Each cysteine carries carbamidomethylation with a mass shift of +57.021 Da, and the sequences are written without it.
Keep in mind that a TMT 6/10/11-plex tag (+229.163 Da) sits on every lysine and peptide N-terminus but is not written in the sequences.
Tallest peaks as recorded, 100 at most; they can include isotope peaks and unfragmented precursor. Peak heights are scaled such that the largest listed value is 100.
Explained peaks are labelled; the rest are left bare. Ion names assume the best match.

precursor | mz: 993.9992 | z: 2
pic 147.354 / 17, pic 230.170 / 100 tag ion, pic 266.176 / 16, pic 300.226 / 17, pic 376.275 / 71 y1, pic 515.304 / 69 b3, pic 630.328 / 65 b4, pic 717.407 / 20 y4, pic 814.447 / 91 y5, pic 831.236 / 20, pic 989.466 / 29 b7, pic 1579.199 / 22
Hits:
1) GLDDTEEPSPPEDK 0.90
Chemical formula: C79[13C]8H137N17[15N]2O33; Precursor mass error: +0.2 ppm; Bonds covered: 6 of 13; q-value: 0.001; Protein match: Serine/threonine-protein kinase D3 (PRKD3, O94806); Position in protein: 356-369; Precursor neutral mass: 1985.984 Da; Order not shown by the fragments: G1-D3, T5-E7, P8-S9, P11-D13

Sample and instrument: Sample source (organism): Homo sapiens. Recorded for this sample: material: lysate mix of HEK293, K-562, HepG2 cells and placenta; method: kinobeads pull-down, TMT labelled. Enzymatic digestion was performed using trypsin.